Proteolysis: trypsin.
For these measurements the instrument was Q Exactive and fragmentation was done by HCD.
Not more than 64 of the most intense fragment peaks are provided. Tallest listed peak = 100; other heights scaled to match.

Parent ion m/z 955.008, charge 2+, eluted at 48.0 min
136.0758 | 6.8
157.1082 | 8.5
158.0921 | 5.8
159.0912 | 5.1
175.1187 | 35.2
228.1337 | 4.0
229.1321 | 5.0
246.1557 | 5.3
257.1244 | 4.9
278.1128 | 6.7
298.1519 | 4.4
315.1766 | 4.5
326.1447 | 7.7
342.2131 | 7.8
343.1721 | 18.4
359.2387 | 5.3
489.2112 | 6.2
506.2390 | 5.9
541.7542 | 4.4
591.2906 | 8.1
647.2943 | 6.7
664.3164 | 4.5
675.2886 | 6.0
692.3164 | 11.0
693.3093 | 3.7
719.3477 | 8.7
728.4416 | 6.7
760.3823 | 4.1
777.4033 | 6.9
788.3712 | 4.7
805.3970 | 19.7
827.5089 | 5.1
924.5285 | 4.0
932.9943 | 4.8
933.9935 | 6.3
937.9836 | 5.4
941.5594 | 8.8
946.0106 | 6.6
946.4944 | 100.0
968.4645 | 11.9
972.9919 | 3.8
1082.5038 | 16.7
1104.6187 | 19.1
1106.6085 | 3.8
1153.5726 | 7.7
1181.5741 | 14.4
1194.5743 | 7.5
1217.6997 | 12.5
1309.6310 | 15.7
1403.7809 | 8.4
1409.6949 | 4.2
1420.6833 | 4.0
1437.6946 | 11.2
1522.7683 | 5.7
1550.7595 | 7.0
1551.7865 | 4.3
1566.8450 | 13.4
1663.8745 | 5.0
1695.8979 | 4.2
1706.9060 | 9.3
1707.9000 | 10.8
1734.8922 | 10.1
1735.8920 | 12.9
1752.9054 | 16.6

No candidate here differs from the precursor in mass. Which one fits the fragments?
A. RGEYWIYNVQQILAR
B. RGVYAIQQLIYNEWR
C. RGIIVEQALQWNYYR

A = RGEYWIYNVQQILAR.

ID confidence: very strong, 99%
Interpreted peaks:
175.1187	y1
246.1557	y2
359.2387	y3
728.4416	y6
827.5089	y7
941.5594	y8
1104.6187	y9
1217.6997	y10
1403.7809	y11
1566.8450	y12
1695.8979	y13
1752.9054	y14
343.1721	b3
506.2390	b4
692.3164	b5
805.3970	b6
968.4645	b7
1082.5038	b8
541.7542	b8++
1181.5741	b9
591.2906	b9++
1309.6310	b10
1437.6946	b11
719.3477	b11++
1550.7595	b12
1663.8745	b13
1734.8922	b14
157.1082	y1-H2O
158.0921	y1-NH3
229.1321	y2-NH3
342.2131	y3-NH3
924.5285	y8-NH3
1735.8920	y14-NH3
326.1447	b3-NH3
489.2112	b4-NH3
675.2886	b5-NH3
788.3712	b6-NH3
315.1766	a3
664.3164	a5
777.4033	a6
1153.5726	a9
1409.6949	a11
1706.9060	a14
946.0106	precursor-H2O++
946.4944	precursor-NH3++
228.1337	internal-VQ
257.1244	internal-QQ
278.1128	internal-YN
136.0758	Y immonium
159.0912	W immonium
1707.9000	a14 13C